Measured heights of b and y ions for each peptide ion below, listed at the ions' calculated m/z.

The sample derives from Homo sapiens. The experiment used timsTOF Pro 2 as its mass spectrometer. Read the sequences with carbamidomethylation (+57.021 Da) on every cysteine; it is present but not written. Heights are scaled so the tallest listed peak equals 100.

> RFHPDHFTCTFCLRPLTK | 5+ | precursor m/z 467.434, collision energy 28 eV
327.161 100 b5++
395.691 38 b6++
441.236 45 b3
517.794 55 y8++
538.288 22 b4
568.318 8 y9++
599.764 22 b9++
614.398 36 y5
653.315 39 b5
790.374 46 b6
887.513 24 y7
1034.582 11 y8
1135.629 9 y9

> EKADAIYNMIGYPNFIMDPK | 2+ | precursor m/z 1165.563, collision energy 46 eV
244.166 83 y2
329.182 33 b3
359.193 25 y3
444.209 100 b4
490.233 34 y4
603.317 12 y5
628.330 54 b6
750.385 63 y6
791.393 12 b7
961.481 30 y8
1036.477 13 b9
1124.544 52 y9
1149.561 12 b10
1181.566 60 y10
1369.646 27 b12
1425.691 28 y12

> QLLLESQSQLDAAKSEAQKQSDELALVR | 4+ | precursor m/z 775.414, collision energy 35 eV
242.150 63 b2
274.187 31 y2
355.234 77 b3
387.271 46 y3
458.309 53 y4
515.780 100 y9++
571.393 23 y5
579.828 43 y10++
597.361 58 b5
643.857 49 y11++
679.375 32 y12++
684.393 52 b6
700.435 69 y6
787.413 17 y14++
815.462 21 y7
851.460 67 y15++
899.483 40 b8
902.494 10 y8
922.497 18 y17++
980.011 34 y18++
1027.542 35 b9
1030.553 49 y9
1036.553 31 y19++
1100.582 26 y20++
1144.098 57 y21++
1158.648 25 y10
1200.106 22 b22++
1316.165 17 y24++
1357.743 23 y12

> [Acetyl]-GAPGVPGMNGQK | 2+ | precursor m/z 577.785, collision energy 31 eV
275.171 60 y2
332.193 27 y3
521.272 28 b6
577.276 49 y5
578.293 28 b7
634.298 23 y6
709.334 61 b8
823.377 23 b9
880.398 100 b10
1008.457 59 b11

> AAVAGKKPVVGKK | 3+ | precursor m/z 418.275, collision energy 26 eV
242.150 36 b3
313.187 6 b4
314.213 13 y6++
332.229 40 y3
378.261 57 y7++
431.298 34 y4
442.308 33 y8++
470.819 25 y9++
506.337 100 y10++
530.366 40 y5
555.872 71 y11++
591.390 38 y12++
627.419 78 y6
755.514 31 y7
883.609 15 y8
940.630 28 y9

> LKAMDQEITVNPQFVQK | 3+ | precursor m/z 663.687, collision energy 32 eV
515.766 72 b9++
521.308 46 y4
734.877 67 b13++
746.420 14 y6
816.392 14 b7
860.462 16 y7
929.476 67 b8
959.531 33 y8
1030.524 100 b9
1060.579 30 y9